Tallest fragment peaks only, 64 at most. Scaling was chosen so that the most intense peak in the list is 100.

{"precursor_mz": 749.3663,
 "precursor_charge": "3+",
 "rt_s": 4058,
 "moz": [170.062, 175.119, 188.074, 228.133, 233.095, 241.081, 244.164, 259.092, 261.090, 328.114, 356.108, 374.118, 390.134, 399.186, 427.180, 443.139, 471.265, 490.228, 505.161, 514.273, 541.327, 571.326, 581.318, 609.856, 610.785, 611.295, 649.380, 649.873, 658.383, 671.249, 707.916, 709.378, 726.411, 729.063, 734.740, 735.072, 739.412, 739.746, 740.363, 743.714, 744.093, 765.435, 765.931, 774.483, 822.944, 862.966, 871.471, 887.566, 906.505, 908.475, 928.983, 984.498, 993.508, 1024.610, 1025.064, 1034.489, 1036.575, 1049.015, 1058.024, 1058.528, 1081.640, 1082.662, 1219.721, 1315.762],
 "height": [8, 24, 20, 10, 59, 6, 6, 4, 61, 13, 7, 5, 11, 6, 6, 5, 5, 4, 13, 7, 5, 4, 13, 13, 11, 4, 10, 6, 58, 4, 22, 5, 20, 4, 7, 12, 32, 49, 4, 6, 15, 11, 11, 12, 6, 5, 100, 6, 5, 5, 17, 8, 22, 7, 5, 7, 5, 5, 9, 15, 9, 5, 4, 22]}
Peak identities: 175.119 y1 | 233.095 a2 | 241.081 internal EE-H2O | 259.092 internal EE | 261.090 b2 | 328.114 internal DPD | 356.108 internal EED-H2O | 374.118 internal EED | 390.134 b3 | 427.180 internal PDDV | 443.139 internal DPDD | 505.161 b4 | 541.327 y10++ | 609.856 y11++ | 649.380 y12-H2O++ | 649.873 y12-NH3++ | 658.383 y12++ | 707.916 y13++ | 765.435 y14++ | 765.931 y14++ 13C | 774.483 y7 | 822.944 y15++ | 871.471 y16++ | 887.566 y8 | 928.983 y17++ | 984.498 y18-H2O++ | 993.508 y18++ | 1049.015 y19-H2O++ | 1058.024 y19++ | 1058.528 y19++ 13C | 1081.640 y10 | 1315.762 y12
Putative IDs: {"MEEDPDDVPHGHITSLAVKR": 0.99}
Elemental formula: C95H152N28O33S
Calculated monoisotopic mass: 2245.0797 Da
Error: -1.2 ppm
Intensity explained: 66%
Backbone bonds with an ion: 13 of 19

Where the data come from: Species in the dataset: Homo sapiens and Mus musculus. Digested with trypsin. What were the spectra measured on? Q Exactive.